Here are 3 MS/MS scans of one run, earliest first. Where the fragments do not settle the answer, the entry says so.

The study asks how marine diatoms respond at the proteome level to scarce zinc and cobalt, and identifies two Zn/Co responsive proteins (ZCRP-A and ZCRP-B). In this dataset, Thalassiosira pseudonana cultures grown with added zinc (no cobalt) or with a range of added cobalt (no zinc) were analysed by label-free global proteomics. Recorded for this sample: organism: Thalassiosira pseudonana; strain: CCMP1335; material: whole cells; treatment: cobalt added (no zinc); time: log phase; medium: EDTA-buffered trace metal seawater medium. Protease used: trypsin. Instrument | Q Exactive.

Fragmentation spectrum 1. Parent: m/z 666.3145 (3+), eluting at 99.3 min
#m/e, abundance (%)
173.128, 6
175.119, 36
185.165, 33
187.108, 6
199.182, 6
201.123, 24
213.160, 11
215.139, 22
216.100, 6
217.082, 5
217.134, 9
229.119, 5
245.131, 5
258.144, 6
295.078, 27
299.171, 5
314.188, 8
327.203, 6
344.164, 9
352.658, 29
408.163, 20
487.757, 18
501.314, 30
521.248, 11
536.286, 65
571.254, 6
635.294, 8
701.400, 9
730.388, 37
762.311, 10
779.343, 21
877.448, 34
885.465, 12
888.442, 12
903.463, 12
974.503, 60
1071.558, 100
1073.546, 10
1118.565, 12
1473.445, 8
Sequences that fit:
* M(diox)MILNSGM(ox)PPFNDINVR, 0.65
* MM(diox)ILNSGM(ox)PPFNDINVR, 0.25
Positional isomers that this scan does not fully resolve.
What each peak is (best match): y9 = 1071.558 | y9++ = 536.286 | y8 = 974.503 | y6 = 730.388 | y1 = 175.119 | y7 = 877.448 | y4 = 501.314 | b2 = 295.078 | internal-DI-CO = 201.123 | b7 = 779.343 | b3 = 408.163 | y8++ = 487.757 | b4 = 521.248 | b7-NH3 = 762.311 | b5 = 635.294 | internal-PPFND = 571.254 | internal-INV = 327.203 | internal-DI = 229.119 | internal-MI = 245.131

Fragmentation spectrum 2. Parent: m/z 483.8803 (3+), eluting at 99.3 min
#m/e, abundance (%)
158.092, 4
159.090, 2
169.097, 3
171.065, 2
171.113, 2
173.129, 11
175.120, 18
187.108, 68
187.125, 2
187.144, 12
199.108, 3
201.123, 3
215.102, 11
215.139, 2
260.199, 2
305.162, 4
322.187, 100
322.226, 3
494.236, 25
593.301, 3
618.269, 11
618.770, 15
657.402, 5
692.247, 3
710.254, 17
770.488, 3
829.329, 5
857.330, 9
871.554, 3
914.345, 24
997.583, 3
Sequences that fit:
* DVTGEGEFVGDFR, carrying a sodium ion in place of a proton (+21.982 Da) at an undetermined site, 0.90
What each peak is: y2 = 322.187 | a2 = 187.108 | y4 = 494.236 | y1 = 175.120 | b7 = 710.254 | y11++ isotope = 618.770 | y11++ = 618.269 | b2 = 215.102 | internal-VT-CO = 173.129 | b8 = 857.330 | a8 = 829.329 | y1-NH3 = 158.092 | y2-NH3 = 305.162 | y5 = 593.301 | b7-H2O = 692.247 | internal-VT = 201.123

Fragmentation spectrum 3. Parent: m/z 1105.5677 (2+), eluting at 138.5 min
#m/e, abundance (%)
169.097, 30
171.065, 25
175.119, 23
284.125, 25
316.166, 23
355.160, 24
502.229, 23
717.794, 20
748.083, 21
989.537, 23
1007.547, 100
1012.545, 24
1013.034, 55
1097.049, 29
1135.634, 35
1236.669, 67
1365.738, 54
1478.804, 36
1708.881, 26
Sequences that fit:
* DAPAFTELETKP(ox)SIFETGIK, 0.35
What each peak is: y9 = 1007.547 | y11 = 1236.669 | y12 = 1365.738 | y13 = 1478.804 | y10 = 1135.634 | internal-AP = 169.097 | prec-NH3++ = 1097.049 | y15 = 1708.881 | b3 = 284.125 | b4 = 355.160 | y18++ = 1012.545 | b5 = 502.229 | internal-PAF = 316.166 | y9-H2O = 989.537